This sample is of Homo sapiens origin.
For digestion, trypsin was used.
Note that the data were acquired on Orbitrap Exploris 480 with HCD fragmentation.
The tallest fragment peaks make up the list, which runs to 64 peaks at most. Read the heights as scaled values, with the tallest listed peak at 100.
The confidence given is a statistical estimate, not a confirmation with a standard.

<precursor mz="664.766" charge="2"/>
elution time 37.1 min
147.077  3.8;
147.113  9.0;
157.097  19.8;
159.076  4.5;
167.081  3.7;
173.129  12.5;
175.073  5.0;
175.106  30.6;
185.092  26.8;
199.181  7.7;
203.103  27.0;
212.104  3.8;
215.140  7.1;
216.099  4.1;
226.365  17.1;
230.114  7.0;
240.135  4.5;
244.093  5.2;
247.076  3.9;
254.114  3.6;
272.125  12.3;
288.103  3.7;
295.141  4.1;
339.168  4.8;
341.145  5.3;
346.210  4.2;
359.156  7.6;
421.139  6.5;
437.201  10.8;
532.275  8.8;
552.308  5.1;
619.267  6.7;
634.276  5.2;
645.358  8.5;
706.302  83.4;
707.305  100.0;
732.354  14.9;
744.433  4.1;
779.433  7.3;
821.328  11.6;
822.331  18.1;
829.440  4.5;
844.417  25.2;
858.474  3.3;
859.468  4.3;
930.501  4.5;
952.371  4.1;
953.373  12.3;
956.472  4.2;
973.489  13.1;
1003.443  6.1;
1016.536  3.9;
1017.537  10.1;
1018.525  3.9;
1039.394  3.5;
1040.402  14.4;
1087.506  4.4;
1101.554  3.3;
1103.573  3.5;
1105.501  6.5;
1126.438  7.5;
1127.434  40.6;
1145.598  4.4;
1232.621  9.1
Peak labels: 437.201 = y3 +MMR | 706.302 = y6 +PGD | 821.328 = y7 +D | 952.371 = y8 +M | 1039.394 = y9 +S | 1126.438 = y10 +S | 203.103 = b2 +TT | 185.092 = b2-18 | 272.125 = b3-18 | 359.156 = b4-18 | 175.106 = a2 | 421.139 = internal-SSMD
Best hit: TTSSMDPGDMMR 99%
Modifications: none | Chemical formula: C50H85N15O21S3 | Theoretical neutral mass: 1327.5207 Da | Explained intensity: 31% | Cleavages seen: 6 of 11 | Source protein: MAP/microtubule affinity-regulating kinase 3 (MARK3, P27448) | Species: Homo sapiens | Observed mass: 1327.517 Da | Order not shown by the fragments: P7-D9, M10-R12